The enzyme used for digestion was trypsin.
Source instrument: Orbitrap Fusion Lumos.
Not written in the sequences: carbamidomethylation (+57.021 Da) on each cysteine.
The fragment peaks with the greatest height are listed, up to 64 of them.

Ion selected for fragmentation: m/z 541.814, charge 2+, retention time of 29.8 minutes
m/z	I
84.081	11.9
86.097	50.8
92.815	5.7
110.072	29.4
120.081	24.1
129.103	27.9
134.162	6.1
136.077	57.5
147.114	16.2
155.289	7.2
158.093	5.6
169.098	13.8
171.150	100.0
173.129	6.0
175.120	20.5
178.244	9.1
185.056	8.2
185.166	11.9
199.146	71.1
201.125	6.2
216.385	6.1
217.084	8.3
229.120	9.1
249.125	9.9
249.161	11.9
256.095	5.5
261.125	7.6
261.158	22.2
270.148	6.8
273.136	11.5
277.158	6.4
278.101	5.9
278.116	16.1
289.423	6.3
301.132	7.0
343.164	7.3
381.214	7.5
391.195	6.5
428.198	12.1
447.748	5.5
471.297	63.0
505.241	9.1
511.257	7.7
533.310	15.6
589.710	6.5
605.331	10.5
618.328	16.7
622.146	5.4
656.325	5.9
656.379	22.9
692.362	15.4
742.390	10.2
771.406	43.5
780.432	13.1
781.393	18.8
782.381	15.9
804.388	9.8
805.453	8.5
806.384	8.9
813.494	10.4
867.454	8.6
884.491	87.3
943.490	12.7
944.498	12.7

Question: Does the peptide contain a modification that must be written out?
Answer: No.

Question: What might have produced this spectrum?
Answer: VVIDNAPIGGK [99%]

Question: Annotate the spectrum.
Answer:
84.081: immonium K-NH3
86.097: immonium L/I
129.103: y1-H2O
147.114: y1
169.098: int. AP
171.150: a2
199.146: b2
201.125: int. ID-CO
229.120: int. ID
261.158: y3
343.164: int. IDN
471.297: y5
533.310: precursor-NH3(2+)
656.379: y7
692.362: b7-NH3
771.406: y8
805.453: b8-NH3
884.491: y9

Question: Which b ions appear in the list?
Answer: b2.

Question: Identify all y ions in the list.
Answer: y1, y3, y5, y7, y8 and y9.

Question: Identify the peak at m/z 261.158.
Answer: Peak m/z 261.158 -> y3: the last 3 residues (GGK), charge 1+.

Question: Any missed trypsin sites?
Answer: No site was missed.